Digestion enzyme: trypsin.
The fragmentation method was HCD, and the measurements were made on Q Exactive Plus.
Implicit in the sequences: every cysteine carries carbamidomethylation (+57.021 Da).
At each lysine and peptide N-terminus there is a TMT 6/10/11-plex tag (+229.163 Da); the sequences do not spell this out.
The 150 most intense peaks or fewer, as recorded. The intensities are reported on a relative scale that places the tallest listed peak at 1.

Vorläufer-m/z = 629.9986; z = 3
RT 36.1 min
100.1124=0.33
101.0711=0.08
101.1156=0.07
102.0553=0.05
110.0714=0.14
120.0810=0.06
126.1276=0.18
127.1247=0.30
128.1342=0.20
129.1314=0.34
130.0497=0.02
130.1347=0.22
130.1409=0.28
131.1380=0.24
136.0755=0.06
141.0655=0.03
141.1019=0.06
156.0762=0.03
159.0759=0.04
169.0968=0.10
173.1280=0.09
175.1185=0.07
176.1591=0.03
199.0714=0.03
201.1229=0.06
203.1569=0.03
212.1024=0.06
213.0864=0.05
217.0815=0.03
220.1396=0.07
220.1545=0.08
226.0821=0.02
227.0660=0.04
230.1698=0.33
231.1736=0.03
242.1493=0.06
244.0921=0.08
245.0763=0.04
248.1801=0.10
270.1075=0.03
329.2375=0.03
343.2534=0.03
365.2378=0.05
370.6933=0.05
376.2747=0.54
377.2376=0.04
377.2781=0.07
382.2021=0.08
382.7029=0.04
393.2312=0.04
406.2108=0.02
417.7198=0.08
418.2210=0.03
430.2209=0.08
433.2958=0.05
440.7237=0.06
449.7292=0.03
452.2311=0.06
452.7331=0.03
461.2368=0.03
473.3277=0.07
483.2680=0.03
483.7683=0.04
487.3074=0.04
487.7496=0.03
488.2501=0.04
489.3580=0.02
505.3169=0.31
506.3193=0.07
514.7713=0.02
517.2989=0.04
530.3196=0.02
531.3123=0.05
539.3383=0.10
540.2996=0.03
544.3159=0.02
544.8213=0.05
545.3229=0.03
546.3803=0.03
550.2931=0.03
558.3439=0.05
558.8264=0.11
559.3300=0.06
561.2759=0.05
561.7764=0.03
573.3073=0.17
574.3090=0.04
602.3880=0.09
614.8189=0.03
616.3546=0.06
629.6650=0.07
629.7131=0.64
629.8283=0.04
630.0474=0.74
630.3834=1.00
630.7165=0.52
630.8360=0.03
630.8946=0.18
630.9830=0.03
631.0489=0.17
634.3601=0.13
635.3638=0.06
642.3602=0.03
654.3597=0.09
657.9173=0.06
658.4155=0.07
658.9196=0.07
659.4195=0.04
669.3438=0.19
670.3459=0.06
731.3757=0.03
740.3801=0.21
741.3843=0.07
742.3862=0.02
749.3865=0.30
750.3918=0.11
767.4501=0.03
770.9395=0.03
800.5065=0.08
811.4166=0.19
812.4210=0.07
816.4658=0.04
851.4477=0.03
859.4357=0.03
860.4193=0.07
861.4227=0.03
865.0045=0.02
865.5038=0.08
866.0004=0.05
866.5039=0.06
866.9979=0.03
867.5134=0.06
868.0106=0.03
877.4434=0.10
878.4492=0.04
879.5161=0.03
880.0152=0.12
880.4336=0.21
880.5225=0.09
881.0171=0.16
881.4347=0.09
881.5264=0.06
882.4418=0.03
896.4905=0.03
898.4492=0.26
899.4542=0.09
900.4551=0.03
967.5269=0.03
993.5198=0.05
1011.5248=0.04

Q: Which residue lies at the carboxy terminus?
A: K, lysine.

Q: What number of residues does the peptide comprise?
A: A total of 12 residues.

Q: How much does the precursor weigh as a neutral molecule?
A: (m/z − 1.00728) × 3 = 1886.974 Da.

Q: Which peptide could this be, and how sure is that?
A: YFEAASLQDEEK, 0.99

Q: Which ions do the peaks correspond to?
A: 101.0711 [immonium Q], 102.0553 [immonium E], 120.0810 [immonium F], 126.1276 [reporter], 127.1247 [reporter], 128.1342 [reporter], 129.1314 [reporter], 130.1347 [reporter], 130.1409 [reporter], 131.1380 [reporter], 136.0755 [immonium Y], 230.1698 [cleaved tag], 231.1736 [cleaved tag isotope], 365.2378 [a1], 376.2747 [y1], 377.2781 [y1 isotope], 393.2312 [b1], 430.2209 [y5-18(2+)], 487.3074 [y2-18], 505.3169 [y2], 506.3193 [y2 isotope], 540.2996 [b2], 616.3546 [y3-18], 634.3601 [y3], 635.3638 [y3 isotope], 669.3438 [b3], 670.3459 [b3 isotope], 731.3757 [y4-18], 740.3801 [b4], 741.3843 [b4 isotope], 742.3862 [b4 2nd isotope], 749.3865 [y4], 750.3918 [y4 isotope], 811.4166 [b5], 812.4210 [b5 isotope], 859.4357 [y5-18], 860.4193 [y5-17], 861.4227 [y5-17 isotope], 877.4434 [y5], 878.4492 [y5 isotope], 880.4336 [b6-18], 881.4347 [b6-18 isotope], 882.4418 [b6-18 2nd isotope], 898.4492 [b6], 899.4542 [b6 isotope], 900.4551 [b6 2nd isotope], 993.5198 [b7-18], 1011.5248 [b7]

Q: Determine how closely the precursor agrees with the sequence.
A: From the calculated m/z, 629.9962, an error of +3.8 ppm follows.

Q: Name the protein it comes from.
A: Disulfide bond formation protein DsbA (E8L03_08500, A0ABX6NGT6), residues 156 to 167 (other genes whose proteins hold it: 1).

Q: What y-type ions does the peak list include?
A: y1, y2, y3, y4 and y5.